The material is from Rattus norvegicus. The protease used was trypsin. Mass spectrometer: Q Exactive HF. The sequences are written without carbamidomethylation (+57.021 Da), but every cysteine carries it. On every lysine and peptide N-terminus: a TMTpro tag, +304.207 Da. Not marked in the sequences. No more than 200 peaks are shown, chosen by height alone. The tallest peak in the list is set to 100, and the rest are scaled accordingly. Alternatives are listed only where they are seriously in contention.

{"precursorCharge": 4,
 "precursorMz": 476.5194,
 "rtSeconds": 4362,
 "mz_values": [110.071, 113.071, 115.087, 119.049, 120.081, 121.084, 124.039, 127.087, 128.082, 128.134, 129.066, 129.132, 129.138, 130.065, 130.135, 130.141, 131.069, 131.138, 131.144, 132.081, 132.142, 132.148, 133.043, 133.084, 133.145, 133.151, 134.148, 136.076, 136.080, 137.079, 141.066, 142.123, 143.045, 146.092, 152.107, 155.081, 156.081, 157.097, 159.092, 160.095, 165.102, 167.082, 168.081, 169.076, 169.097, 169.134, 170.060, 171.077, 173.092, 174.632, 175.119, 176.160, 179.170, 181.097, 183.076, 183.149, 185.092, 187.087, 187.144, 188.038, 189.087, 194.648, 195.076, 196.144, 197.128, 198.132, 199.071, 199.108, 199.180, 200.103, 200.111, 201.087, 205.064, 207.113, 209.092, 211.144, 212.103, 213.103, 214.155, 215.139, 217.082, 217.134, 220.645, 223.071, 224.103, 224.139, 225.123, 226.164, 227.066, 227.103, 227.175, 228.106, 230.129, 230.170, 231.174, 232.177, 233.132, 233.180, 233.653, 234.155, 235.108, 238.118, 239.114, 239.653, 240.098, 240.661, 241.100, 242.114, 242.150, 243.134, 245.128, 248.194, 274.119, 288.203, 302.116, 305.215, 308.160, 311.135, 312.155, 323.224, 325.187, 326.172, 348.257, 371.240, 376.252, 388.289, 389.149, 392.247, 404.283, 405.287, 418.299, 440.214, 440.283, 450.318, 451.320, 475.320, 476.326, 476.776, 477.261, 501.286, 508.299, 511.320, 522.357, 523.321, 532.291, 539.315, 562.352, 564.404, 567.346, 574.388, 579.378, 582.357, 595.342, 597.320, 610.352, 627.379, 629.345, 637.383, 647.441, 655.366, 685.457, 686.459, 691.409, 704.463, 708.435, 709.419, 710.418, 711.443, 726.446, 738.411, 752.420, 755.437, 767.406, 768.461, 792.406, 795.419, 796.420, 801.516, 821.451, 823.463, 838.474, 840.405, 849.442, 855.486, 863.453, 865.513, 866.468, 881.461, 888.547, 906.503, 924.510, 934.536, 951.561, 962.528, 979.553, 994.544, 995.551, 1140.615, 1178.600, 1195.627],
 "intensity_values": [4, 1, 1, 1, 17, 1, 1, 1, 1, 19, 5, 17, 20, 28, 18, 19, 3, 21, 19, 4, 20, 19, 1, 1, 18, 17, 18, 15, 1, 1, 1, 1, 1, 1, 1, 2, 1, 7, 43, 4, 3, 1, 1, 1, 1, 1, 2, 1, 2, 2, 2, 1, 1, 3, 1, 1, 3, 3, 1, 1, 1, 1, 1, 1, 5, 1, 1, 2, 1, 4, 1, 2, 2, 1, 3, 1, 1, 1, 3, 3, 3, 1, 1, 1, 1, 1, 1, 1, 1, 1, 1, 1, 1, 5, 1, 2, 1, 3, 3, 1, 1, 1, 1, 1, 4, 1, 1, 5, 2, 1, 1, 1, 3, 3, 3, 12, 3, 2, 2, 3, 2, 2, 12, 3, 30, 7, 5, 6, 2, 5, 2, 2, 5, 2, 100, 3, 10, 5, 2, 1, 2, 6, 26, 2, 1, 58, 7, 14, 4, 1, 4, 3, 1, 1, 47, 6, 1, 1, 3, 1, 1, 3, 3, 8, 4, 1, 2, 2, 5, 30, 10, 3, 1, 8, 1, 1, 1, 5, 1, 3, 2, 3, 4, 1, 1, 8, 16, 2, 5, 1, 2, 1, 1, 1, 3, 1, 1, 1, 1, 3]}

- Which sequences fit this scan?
  AYAQQLTDWAK
P(correct): 0.99

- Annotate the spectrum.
  128.134 [tag reporter]; 129.132 [tag reporter]; 129.138 [tag reporter]; 130.135 [tag reporter]; 130.141 [tag reporter]; 131.138 [tag reporter]; 131.144 [tag reporter]; 132.142 [tag reporter]; 132.148 [tag reporter]; 133.145 [tag reporter]; 133.151 [tag reporter]; 134.148 [tag reporter]; 136.076 [immonium Y]; 137.079 [immonium Y isotope]; 159.092 [immonium W]; 160.095 [immonium W isotope]; 187.144 [int LT-CO]; 189.087 [int TD-CO]; 197.128 [int LT-H2O]; 198.132 [int LT-H2O isotope]; 199.071 [int TD-H2O]; 200.103 [int AQ]; 207.113 [int YA-CO]; 214.155 [int QL-CO]; 215.139 [int LT]; 217.082 [int TD]; 226.164 [y1++]; 235.108 [int YA]; 242.150 [int QL]; 274.119 [int DW-CO]; 302.116 [int DW]; 305.215 [cleaved tag]; 348.257 [a1]; 376.252 [b1]; 451.320 [y1]; 511.320 [a2]; 522.357 [y2]; 539.315 [b2]; 582.357 [a3]; 610.352 [b3]; 691.409 [y3-NH3]; 708.435 [y3]; 710.418 [a4]; 738.411 [b4]; 823.463 [y4]; 838.474 [a5]; 849.442 [b5-NH3]; 866.468 [b5]; 906.503 [y5-H2O]; 924.510 [y5]; 951.561 [a6]; 962.528 [b6-NH3]; 979.553 [b6]; 1178.600 [b8-NH3]; 1195.627 [b8]

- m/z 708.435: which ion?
  m/z 708.435, ion y3, the last 3 residues (WAK), charge 1+.

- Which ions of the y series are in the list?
  y1, y2, y3, y4 and y5.